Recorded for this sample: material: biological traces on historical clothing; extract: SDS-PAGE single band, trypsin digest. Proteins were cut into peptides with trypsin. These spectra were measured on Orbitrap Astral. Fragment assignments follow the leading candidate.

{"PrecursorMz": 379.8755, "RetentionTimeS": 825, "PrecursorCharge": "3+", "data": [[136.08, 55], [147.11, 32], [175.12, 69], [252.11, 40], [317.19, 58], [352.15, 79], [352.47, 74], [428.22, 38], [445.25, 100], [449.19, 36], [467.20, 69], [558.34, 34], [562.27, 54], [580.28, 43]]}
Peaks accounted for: 175.12 (y1 +R), 317.19 (y3 +AA), 445.25 (y4 +Q), 558.34 (y5 +I), 252.11 (b2 +NH), 467.20 (b4 +QS), 580.28 (b5 +L), 428.22 (y4-17), 449.19 (b4-18), 562.27 (b5-18)
Potential peptides:
* NHQSLIQAAR (99%)
Modifications: none; Chemical formula: C47H80N18O15; Matched intensity: 69%; Bond coverage: 6 of 9; Measured neutral mass: 1136.605 Da; Residues whose order the peaks leave open: N1-H2, Q3-S4